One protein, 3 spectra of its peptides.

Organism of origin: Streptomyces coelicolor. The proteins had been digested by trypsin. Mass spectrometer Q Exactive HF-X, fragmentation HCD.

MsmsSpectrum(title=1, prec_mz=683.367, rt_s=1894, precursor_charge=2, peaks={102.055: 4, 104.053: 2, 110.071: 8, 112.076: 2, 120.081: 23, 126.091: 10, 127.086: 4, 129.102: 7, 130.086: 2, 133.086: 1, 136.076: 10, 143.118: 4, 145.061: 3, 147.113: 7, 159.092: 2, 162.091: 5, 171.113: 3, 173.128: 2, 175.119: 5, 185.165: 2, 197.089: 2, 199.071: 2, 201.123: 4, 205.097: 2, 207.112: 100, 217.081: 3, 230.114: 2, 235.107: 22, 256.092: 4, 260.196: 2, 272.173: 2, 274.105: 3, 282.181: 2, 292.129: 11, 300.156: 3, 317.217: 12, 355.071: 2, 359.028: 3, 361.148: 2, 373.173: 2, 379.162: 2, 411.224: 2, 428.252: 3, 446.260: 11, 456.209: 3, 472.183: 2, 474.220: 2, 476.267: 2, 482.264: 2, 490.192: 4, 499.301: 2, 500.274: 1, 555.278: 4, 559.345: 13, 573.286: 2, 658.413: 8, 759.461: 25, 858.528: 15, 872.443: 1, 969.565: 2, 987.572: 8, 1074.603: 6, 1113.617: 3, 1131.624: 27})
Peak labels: 147.11 [y1]; 260.20 [y2]; 317.22 [y3]; 446.26 [y4]; 559.35 [y5]; 658.41 [y6]; 759.46 [y7]; 858.53 [y8]; 987.57 [y9]; 1074.60 [y10]; 1131.62 [y11]; 235.11 [b2]; 292.13 [b3]; 379.16 [b4]; 129.10 [y1-18]; 130.09 [y1-17]; 428.25 [y4-18]; 969.57 [y9-18]; 1113.62 [y11-18]; 361.15 [b4-18]; 490.19 [b5-18]; 207.11 [a2]; 143.12 [internal GL-28]; 145.06 [internal GS]; 171.11 [internal GL]; 173.13 [internal VT-28]; 199.07 [internal SE-18]; 201.12 [internal VT]; 205.10 [internal FG]; 217.08 [internal SE]; 256.09 [internal GSE-18]; 274.11 [internal GSE]; 300.16 [internal IEG]; 373.17 [internal GSEV]; 102.06 [imm. E]; 120.08 [imm. F]
Possible sequences:
  SFGSEVTVIEGLK: 99%

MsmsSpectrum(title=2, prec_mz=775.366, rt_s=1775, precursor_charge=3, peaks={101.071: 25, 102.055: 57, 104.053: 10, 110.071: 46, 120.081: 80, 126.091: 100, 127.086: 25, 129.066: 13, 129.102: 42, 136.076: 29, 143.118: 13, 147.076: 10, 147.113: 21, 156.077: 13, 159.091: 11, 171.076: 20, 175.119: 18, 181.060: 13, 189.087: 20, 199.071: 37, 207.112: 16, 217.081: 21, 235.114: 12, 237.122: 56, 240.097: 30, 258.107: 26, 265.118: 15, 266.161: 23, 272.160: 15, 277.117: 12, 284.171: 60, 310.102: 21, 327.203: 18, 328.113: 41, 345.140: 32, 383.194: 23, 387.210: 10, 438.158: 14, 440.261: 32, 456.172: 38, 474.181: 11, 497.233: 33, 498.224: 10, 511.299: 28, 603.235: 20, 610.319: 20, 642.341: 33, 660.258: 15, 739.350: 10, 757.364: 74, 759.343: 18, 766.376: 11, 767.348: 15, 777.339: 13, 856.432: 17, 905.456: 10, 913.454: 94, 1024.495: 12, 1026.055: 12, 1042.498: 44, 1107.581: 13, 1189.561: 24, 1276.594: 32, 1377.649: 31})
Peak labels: 147.11 [y1]; 284.17 [y2]; 440.26 [y4]; 511.30 [y5]; 642.34 [y6]; 757.36 [y7]; 856.43 [y8]; 913.45 [y9]; 1042.50 [y10]; 1189.56 [y11]; 1276.59 [y12]; 1377.65 [y13]; 217.08 [b2]; 474.18 [b4]; 777.34 [b7]; 129.10 [y1-18]; 266.16 [y2-18]; 739.35 [y7-18]; 1024.50 [y10-18]; 199.07 [b2-18]; 328.11 [b3-18]; 456.17 [b4-18]; 603.24 [b5-18]; 660.26 [b6-18]; 102.06 [a1]; 189.09 [a2]; 129.07 [internal AG]; 240.10 [internal EQ-18]; 258.11 [internal EQ]; 272.16 [internal K[Acetyl]T]; 277.12 [internal FE]; 327.20 [internal GVK[Acetyl]]; 345.14 [internal SEQ]; 101.07 [imm. Q]; 104.05 [imm. M]; 110.07 [imm. H]; 120.08 [imm. F]; 126.09 [imm. K(ac)-17]; 143.12 [imm. K(ac)]
Possible sequences:
  ESEQFGVK[Acetyl]TSFEGVDMAGVHK: 99%

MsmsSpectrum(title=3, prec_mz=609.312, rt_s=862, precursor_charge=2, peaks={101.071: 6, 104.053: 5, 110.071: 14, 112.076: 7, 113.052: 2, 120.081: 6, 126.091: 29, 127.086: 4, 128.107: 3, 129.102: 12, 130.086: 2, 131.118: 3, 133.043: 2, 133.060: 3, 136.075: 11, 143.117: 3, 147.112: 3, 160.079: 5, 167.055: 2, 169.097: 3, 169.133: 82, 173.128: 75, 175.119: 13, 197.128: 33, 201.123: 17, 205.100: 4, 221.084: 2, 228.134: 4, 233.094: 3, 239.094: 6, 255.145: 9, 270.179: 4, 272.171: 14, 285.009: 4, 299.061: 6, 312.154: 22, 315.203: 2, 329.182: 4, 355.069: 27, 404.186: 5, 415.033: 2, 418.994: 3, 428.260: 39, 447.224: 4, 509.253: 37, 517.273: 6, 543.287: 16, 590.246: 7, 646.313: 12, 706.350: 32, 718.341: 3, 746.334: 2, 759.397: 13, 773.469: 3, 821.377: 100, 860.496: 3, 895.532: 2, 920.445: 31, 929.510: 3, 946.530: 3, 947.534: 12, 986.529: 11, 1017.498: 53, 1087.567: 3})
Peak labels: 175.12 [y1]; 272.17 [y2]; 428.26 [y4]; 543.29 [y5]; 706.35 [y6]; 821.38 [y7]; 920.45 [y8]; 1017.50 [y9]; 509.25 [y9^2]; 201.12 [b2]; 255.15 [y2-17]; 173.13 [a2]; 270.18 [a3]; 169.13 [internal VP-28]; 197.13 [internal VP]; 312.15 [internal PVD]; 590.25 [internal PVDYD]; 136.08 [imm. Y]
Possible sequences:
  TVPVDYDGVPR: 99%

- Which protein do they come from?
  Dihydrolipoyl dehydrogenase (pdhL, Q9S2Q6).

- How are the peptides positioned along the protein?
  ESEQFGVKTSFEGVDMAGVHK (93-113), SFGSEVTVIEGLK (217-229), TVPVDYDGVPR (357-367).

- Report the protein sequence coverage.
  9% of the sequence (45 out of 486 residues).